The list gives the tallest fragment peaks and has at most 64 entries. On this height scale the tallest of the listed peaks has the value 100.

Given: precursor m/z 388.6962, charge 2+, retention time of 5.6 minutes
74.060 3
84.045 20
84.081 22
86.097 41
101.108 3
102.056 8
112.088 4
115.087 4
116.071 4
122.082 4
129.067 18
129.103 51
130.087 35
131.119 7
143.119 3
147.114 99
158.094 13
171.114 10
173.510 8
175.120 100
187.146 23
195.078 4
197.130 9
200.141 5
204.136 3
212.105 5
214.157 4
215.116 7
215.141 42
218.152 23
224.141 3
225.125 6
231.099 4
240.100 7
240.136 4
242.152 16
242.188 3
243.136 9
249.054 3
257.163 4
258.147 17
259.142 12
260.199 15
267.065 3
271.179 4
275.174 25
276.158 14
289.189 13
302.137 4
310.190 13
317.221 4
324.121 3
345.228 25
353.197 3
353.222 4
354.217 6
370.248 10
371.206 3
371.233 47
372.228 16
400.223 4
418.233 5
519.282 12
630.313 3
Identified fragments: {"y1": 147.114, "y2": 218.152, "y3": 289.189, "y4": 418.233, "y5": 519.282, "y1-H2O": 129.103, "y1-NH3": 130.087, "y2-H2O": 200.141, "y3-H2O": 271.179, "y4-H2O": 400.223, "y6-NH3": 630.313, "b2-H2O": 240.100, "a1": 102.056, "int(TEA)": 302.137, "imm. T": 74.060, "imm. E-H2O": 84.045, "imm. K-NH3": 84.081, "imm. K": 101.108}
Best candidate: EQTEAAK (99%)
Modifications: none
Calculated monoisotopic mass: 775.3712 Da
Error: +8.6 ppm
Cleavages seen: 5 of 6
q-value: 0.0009
Precursor neutral mass: 775.378 Da
Stretches of unproven order: E1-Q2

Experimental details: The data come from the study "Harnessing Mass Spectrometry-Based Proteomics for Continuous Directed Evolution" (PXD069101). Sample species: Saccharomyces cerevisiae. Sample details: method: nano C18 LC, Orbitrap Fusion DDA, label-free. Peptides were produced with trypsin as the protease. Acquired with HCD fragmentation.